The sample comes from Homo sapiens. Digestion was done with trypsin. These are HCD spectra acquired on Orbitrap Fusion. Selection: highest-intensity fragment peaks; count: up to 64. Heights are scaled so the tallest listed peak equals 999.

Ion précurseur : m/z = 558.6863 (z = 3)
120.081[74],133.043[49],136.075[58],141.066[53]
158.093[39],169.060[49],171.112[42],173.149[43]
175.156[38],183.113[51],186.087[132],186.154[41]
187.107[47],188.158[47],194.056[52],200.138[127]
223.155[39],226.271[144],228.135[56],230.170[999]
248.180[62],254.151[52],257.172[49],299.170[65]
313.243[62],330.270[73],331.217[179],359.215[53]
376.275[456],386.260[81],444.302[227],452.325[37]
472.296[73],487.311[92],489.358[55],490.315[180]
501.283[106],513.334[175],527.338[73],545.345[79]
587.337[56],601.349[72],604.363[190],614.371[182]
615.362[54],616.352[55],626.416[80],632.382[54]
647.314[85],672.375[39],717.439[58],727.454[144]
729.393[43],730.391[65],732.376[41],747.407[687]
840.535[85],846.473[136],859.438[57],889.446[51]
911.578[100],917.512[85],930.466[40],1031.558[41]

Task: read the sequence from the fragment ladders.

A precursor at m/z 558.6863 with charge 3+ means a neutral mass of 1673.037 Da.

The y series is read from the C-terminus and starts from water plus a proton (19.018):
y1 376.275: +357.257 = K(+229.16)
y2 513.334: +137.059 = H
y3 626.416: +113.082 = L/I
Beyond the last y ion, up to the whole peptide (MH+): 1047.63 = residues left unassigned

Stepping through the b ions from the N-terminus, beginning from a proton (1.007):
b 386.260: +385.253 = a gap (could be R, or G + V, after taking off the terminal +229.16, in either order)
b 501.283: +115.023 = D
b 614.371: +113.088 = L/I
b 727.454: +113.083 = L/I
b 840.535: +113.081 = L/I
b 911.578: +71.043 = A

Joining the ladders at b 911.578 and y 626.416: 137.06 = H

Result: <385.253>DLLLAHLHK[+229.1629], incomplete where a mass is shown. Read L as L or I.

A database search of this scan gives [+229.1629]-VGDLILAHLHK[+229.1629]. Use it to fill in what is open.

[+229.1629]-VG accounts for the 385.253 gap (calc. 385.253).
The peptide's calculated mass is 1673.039 Da.

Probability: 99%
Fragment annotation: 376.275 y1, 513.334 y2, 257.172 y2^2, 626.416 y3, 386.260 b2, 501.283 b3, 614.371 b4, 727.454 b5, 840.535 b6, 911.578 b7, 230.170 tag ion